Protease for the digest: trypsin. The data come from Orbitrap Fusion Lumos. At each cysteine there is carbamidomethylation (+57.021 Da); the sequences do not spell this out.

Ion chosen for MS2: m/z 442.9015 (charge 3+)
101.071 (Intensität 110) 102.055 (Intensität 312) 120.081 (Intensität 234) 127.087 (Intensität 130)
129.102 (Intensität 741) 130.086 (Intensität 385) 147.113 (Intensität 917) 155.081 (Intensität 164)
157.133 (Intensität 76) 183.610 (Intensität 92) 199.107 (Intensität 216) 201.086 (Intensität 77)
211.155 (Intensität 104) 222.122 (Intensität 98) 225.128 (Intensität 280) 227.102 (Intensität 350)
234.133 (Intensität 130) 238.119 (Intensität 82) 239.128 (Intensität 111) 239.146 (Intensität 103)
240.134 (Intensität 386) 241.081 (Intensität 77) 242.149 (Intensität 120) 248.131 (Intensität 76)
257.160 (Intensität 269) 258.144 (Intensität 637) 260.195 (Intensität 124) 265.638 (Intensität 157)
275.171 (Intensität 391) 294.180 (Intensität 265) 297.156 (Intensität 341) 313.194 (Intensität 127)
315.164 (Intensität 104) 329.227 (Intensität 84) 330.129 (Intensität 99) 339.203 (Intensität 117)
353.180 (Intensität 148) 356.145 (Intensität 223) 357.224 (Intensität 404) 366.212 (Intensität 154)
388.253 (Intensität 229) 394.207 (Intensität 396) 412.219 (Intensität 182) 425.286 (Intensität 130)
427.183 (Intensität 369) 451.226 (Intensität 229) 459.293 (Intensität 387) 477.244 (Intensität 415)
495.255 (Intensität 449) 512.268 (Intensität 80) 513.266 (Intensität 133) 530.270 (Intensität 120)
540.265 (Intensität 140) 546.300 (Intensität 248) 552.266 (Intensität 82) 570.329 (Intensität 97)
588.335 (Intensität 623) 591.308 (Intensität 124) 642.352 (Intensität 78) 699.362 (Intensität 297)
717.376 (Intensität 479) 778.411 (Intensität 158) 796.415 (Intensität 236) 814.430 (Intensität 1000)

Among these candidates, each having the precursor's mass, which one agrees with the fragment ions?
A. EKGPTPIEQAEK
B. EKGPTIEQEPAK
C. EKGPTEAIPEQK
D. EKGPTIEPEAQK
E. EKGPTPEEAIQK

EKGPTPEEAIQK (E). Matching the b and y ions to the spectrum gives 7 for A, 6 for B, 7 for C, 7 for D and 11 for E.

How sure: very strong, 99%
Annotated peaks: immonium Q at 101.071; a1 at 102.055; int(GP-CO) at 127.087; y1-H2O at 129.102; y1-NH3 at 130.086; y1 at 147.113; int(GP) at 155.081; int(PT) at 199.107; int(EA) at 201.086; int(PE) at 227.102; b2-H2O at 240.134; int(IQ) at 242.149; b5-H2O 2+ at 248.131; y2-H2O at 257.160; b2 at 258.144; y2 at 275.171; b3-H2O at 297.156; b3 at 315.164; int(EEA) at 330.129; int(GPTP) at 353.180; int(PEE) at 356.145; y3 at 388.253; b4-H2O at 394.207; b4 at 412.219; int(PEEA) at 427.183; y4 at 459.293; b5-H2O at 495.255; b5 at 513.266; int(PEEAI) at 540.265; y5-H2O at 570.329; y5 at 588.335; y6-H2O at 699.362; y6 at 717.376; y7-H2O at 796.415; y7 at 814.430